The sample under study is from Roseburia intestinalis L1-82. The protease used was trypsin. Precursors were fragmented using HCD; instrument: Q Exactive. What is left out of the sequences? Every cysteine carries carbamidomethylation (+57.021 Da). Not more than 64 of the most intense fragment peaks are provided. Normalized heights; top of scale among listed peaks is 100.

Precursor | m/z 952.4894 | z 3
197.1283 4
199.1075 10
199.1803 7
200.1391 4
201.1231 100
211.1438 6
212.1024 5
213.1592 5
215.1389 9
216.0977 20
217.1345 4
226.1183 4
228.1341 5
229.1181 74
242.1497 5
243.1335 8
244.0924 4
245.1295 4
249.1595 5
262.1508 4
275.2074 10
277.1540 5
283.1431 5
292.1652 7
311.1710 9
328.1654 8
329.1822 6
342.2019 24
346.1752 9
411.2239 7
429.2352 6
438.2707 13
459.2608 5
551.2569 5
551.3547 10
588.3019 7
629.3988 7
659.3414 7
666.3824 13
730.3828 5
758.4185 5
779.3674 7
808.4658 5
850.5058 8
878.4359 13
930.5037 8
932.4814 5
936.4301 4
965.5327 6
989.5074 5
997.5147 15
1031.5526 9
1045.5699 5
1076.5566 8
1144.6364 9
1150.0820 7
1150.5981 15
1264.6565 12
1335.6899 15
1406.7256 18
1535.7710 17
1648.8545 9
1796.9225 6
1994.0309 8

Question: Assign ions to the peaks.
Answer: 275.2074 y2 +KK, 438.2707 y3 +Y, 551.3547 y4 +I, 666.3824 y5 +D, 850.5058 y7 +AI, 965.5327 y8 +D, 1264.6565 y11 +NGQ, 1335.6899 y12 +A, 1406.7256 y13 +A, 1535.7710 y14 +E, 1648.8545 y15 +L, 1994.0309 y18 +PTF, 997.5147 y18²⁺, 1076.5566 y20²⁺ +GT, 1150.0820 y21²⁺ +F, 229.1181 b2 +DI, 342.2019 b3 +L, 429.2352 b4 +S, 659.3414 y12-H2O²⁺, 411.2239 b4-H2O, 201.1231 a2, 199.1075 internal TP, 215.1389 internal LE-CO, 216.0977 internal SQ, 243.1335 internal LE, 244.0924 internal QD, 249.1595 internal IY-CO, 277.1540 internal IY, 292.1652 internal YK, 311.1710 internal LSQ-H2O, 328.1654 internal PTF-H2O, 329.1822 internal LSQ, 346.1752 internal PTF, 459.2608 internal PTFL, 588.3019 internal PTFLE

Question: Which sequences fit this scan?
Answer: {"DILSQFGTPTFLEAANGQDAIDIYKK": 0.99}